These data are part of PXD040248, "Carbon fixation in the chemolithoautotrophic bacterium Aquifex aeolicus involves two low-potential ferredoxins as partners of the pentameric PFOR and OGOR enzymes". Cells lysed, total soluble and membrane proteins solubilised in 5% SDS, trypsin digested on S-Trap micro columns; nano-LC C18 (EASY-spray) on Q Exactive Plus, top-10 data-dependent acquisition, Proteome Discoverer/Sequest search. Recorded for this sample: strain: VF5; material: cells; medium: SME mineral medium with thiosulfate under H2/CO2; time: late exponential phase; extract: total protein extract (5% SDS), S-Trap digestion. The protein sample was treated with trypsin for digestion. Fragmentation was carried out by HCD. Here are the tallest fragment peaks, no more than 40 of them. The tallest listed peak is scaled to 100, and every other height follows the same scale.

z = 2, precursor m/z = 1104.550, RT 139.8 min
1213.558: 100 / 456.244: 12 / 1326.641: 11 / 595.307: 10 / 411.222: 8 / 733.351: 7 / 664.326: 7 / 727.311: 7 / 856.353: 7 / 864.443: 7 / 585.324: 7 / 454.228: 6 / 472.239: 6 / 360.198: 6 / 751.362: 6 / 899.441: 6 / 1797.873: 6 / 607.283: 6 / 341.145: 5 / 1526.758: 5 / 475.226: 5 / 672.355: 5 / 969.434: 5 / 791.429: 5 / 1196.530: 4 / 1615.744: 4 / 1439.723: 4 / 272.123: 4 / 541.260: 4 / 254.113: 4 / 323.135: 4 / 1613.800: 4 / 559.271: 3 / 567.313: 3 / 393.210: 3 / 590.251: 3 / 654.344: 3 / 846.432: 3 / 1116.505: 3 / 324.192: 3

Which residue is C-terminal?
Arginine, symbol R.

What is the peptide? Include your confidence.
[-17.0265]-QVISPSSSLIPFLEHDDANR - 0.99

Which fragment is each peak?
y3 360.198
y4 475.226
y5 590.251
y6 727.311
y7 856.353
y8 969.434
y9 1116.505
y10 1213.558
y10++ 607.283
y11 1326.641
y12 1439.723
y13 1526.758
y14 1613.800
y16 1797.873
y16++ 899.441
b3 324.192
b4 411.222
b6 595.307
y10-NH3 1196.530
b4-H2O 393.210
b7-H2O 664.326
b8-H2O 751.362
b9-H2O 864.443
a6 567.313
internal SPS-H2O 254.113
internal SPS 272.123
internal PSSSL 472.239
internal PSSSLI 585.324